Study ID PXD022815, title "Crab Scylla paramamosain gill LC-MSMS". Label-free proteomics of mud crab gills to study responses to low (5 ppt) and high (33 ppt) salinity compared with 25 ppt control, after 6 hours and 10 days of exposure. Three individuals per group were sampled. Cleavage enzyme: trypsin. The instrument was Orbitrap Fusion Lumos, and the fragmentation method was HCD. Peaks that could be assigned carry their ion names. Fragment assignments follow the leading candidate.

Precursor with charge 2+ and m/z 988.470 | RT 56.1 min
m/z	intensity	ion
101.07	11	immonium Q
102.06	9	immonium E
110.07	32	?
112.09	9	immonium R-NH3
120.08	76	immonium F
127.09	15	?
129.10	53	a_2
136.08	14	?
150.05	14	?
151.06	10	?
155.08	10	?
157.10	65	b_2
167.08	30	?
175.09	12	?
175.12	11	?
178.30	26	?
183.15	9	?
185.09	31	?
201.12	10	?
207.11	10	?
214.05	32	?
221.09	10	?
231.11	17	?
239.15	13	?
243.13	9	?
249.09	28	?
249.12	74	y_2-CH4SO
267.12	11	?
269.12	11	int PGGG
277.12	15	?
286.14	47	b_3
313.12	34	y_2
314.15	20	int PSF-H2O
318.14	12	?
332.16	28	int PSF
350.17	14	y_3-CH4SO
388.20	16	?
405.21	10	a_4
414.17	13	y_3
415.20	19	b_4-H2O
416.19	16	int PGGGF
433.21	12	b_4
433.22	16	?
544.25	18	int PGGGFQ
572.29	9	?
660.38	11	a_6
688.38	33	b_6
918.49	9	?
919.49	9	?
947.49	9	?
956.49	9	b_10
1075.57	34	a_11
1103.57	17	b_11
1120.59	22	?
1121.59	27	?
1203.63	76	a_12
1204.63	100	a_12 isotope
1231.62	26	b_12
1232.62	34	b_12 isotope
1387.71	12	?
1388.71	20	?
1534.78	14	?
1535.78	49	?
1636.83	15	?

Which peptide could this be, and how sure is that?
GVEFVRPGGGFQPSFTM[+15.9949]F, 99%

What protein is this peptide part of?
Glutathione peroxidase (O3P69_016323, A0AAW0TE57), residues 36 to 53.

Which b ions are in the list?
b2, b3, b4, b6, b10, b11 and b12.

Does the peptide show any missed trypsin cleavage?
Zero.

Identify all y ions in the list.
y2 and y3.